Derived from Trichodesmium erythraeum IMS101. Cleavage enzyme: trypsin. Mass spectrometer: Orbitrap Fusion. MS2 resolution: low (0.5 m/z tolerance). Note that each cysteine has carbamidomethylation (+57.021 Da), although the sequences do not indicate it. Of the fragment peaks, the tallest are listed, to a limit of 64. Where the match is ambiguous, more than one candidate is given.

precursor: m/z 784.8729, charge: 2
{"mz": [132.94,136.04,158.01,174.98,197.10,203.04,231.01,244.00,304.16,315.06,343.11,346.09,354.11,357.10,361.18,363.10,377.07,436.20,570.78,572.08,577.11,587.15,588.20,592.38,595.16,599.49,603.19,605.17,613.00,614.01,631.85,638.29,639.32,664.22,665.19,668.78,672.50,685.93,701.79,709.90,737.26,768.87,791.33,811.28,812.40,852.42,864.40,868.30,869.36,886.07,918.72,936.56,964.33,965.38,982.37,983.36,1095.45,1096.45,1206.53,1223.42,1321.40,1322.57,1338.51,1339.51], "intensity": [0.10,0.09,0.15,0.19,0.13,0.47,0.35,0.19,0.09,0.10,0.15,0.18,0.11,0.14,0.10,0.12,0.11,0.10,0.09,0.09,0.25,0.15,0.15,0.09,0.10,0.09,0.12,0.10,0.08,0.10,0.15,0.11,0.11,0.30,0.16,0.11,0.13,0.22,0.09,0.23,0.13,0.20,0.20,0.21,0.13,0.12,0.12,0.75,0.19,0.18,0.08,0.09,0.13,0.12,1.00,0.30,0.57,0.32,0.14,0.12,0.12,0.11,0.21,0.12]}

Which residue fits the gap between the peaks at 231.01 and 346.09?
The step is 115.08; aspartate (D) has residue mass 115.03 and matches it.

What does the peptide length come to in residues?
It contains 14 residues.

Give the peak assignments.
ion	m/z
y1 +R	174.98
y3 +VS	361.18
y5 +SE	577.11
y6 +S	664.22
y7 +F	811.28
y8 +G	868.30
y9 +N	982.37
y10 +L	1095.45
y11 +Q	1223.42
y12 +D	1338.51
b2 +MV	231.01
b3 +D	346.09
b5 +QL	587.15
y1-NH3	158.01
y2-H2O	244.00
y3-H2O	343.11
a2	203.04
y9-H2O or a9	964.33
y6 M+1	665.19
y7 M+1	812.40
y8 M+1	869.36
y9 M+1	983.36
y10 M+1	1096.45
y12 M+1	1339.51

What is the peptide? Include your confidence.
MVDQLNGFSSEVSR [99%]